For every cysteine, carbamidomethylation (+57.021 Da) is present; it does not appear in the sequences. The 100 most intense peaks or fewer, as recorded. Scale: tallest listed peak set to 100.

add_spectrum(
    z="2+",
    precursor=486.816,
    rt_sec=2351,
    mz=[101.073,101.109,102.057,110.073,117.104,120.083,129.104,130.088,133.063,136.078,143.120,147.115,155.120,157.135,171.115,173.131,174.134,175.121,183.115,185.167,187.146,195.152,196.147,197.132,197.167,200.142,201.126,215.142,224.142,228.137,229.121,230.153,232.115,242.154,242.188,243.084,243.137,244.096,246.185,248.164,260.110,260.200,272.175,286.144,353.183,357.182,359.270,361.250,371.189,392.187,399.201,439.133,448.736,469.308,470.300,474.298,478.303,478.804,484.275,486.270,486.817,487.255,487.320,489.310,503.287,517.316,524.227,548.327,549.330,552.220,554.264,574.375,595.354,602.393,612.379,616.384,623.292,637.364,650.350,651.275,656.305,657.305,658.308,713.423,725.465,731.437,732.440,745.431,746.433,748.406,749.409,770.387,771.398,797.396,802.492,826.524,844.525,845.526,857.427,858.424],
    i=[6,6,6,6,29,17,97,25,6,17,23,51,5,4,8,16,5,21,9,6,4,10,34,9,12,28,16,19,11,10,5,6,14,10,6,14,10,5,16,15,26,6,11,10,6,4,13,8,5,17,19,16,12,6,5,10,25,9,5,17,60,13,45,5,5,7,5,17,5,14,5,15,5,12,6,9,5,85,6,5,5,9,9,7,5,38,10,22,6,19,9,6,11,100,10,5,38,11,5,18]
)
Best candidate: KLELQLTK 99%
Molecular formula: C44H81N11O13
Bond coverage: 7 of 7
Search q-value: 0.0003
Organism: Carnobacterium divergens
Observed mass: 971.617 Da
Residues whose order the peaks leave open: none
Annotation:
- y1 +K, 147.115
- y2 +T, 248.164
- y3 +L, 361.250
- y4 +Q, 489.310
- y5 +L, 602.393
- y6 +E, 731.437
- y7 +L, 844.525
- b2 +KL, 242.188
- b5 +ELQ, 612.379
- b6 +L, 725.465
- y1-H2O, 129.104
- y1-NH3, 130.088
- y2-H2O, 230.153
- y6-H2O, 713.423
- b5-NH3, 595.354
- a1, 101.109
- prec-NH3^2+, 478.303
- prec^2+, 486.817
- immonium Q, 101.073
- immonium E, 102.057
- prec-NH3^2+ 13C, 478.804
- prec^2+ 13C, 487.320
- y6 13C, 732.440
- y7 13C, 845.526

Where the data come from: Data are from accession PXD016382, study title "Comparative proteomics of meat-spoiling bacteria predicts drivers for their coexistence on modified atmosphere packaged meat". Experimental condition: material: bacterial cells; medium: meat simulation medium; time: exponential growth phase. Digestion of the proteins employed trypsin. Instrument and fragmentation method: Q Exactive HF-X, HCD.